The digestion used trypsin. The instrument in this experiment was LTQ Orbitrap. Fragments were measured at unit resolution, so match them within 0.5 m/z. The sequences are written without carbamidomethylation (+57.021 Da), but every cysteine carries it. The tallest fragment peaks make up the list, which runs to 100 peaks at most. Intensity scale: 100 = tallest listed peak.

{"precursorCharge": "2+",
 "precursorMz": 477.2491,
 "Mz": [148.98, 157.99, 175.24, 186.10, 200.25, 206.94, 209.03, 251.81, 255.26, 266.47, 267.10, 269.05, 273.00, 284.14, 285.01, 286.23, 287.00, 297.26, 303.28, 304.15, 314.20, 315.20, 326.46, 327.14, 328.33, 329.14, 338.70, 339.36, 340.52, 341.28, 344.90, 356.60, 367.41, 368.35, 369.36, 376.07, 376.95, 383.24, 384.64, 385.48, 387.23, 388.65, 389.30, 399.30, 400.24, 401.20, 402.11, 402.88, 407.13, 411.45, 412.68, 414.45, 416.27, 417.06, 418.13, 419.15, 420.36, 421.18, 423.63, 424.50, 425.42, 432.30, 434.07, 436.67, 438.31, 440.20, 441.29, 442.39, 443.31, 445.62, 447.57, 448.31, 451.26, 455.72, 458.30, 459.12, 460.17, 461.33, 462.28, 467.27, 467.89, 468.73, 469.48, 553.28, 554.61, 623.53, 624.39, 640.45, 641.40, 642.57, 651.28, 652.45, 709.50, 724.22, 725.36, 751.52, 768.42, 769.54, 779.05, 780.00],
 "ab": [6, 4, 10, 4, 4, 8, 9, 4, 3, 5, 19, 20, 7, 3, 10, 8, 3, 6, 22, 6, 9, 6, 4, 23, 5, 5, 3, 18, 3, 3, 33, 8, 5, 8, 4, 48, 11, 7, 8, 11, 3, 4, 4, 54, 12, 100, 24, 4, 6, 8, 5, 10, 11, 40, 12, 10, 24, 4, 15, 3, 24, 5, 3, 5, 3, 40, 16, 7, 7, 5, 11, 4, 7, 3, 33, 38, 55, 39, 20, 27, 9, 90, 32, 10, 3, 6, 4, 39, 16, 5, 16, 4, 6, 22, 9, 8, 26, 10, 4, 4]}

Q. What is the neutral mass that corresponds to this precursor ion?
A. Subtract 1.00728 from the m/z and multiply the result by 2: 952.484 Da.

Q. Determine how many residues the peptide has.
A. Its length is 8 residues.

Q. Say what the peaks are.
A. 175.24 -> y1 +R; 303.28 -> y2 +Q; 440.20 -> y3 +H; 553.28 -> y4 +I; 640.45 -> y5 +S; 768.42 -> y6 +Q; 420.36 -> y7++ +A; 186.10 -> b2 +NA; 314.20 -> b3 +Q; 401.20 -> b4 +S; 651.28 -> b6 +IH; 383.24 -> b4-H2O; 468.73 -> precursor-H2O++; 402.11 -> b4 M+1; 441.29 -> y3 M+1; 641.40 -> y5 M+1; 652.45 -> b6 M+1; 769.54 -> y6 M+1

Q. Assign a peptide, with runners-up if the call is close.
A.
1. NAQSIHQR [very strong, 99%]

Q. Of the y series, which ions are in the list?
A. y1, y2, y3, y4, y5, y6 and y7.

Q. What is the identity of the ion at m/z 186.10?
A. m/z 186.10 is due to b2, that is, the first 2 residues (NA), charge 1+.

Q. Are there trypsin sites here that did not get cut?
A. Missed sites: 0.

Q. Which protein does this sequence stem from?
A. Neutrophil cytosol factor 1 (Ncf1, Q09014), residues 308 to 315.